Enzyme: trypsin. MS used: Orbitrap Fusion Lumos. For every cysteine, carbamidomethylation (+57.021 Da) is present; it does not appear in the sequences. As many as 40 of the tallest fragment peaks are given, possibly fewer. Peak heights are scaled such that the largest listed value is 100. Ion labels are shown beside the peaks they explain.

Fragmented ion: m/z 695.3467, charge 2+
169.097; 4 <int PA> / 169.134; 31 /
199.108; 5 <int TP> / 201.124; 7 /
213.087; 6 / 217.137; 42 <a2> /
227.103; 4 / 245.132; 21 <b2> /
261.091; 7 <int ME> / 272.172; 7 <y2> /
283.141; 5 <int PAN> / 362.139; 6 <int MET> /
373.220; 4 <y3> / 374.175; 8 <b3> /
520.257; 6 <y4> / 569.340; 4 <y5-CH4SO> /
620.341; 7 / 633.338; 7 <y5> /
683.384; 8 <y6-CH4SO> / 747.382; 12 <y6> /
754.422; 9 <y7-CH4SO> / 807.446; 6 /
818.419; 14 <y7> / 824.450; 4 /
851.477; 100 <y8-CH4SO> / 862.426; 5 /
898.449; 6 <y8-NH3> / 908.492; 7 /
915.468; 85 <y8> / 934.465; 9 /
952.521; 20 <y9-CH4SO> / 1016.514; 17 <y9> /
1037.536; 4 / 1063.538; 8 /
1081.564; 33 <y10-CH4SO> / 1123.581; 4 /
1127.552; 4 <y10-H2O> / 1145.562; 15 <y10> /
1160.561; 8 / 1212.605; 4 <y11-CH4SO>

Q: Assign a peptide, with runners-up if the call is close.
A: LMETPANLM(+15.99)TPR, probability 0.99

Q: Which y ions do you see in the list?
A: y2, y3, y4, y5, y6, y7, y8, y9 and y10.

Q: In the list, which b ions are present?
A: b2 and b3.

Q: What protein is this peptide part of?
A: Cytosol aminopeptidase (g.22071, A0A1B6F9Z0, Cuerna arida), residues 225 to 236 (not unique: other genes encoding it, 2).